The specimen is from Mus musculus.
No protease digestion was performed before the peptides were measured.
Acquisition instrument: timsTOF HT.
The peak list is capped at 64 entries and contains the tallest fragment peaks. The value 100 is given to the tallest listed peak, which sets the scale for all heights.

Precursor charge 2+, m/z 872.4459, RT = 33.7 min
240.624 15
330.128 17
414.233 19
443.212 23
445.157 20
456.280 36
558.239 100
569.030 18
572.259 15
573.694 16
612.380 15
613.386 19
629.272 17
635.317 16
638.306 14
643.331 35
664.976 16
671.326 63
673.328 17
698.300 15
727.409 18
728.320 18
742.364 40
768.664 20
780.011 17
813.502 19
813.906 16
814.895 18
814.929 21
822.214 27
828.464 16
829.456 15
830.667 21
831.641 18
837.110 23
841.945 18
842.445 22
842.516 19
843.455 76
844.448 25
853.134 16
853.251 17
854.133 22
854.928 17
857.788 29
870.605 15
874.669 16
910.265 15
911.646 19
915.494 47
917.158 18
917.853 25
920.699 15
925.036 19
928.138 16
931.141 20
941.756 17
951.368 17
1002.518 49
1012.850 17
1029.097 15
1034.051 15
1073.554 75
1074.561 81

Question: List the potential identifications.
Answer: LDVDDIASSTDRPQLV
Confidence: secure, 99%

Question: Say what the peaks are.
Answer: {"y4": 456.28, "y5": 612.38, "y6": 727.41, "y7": 828.46, "y8": 915.49, "y9": 1002.52, "y10": 1073.55, "b4": 443.21, "b5": 558.24, "b6": 671.33, "b7": 742.36, "b15²⁺": 813.91, "a6": 643.33, "int DVD": 330.13, "int DVDD": 445.16, "y10+i": 1074.56}

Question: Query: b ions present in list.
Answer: b4, b5, b6, b7 and b15.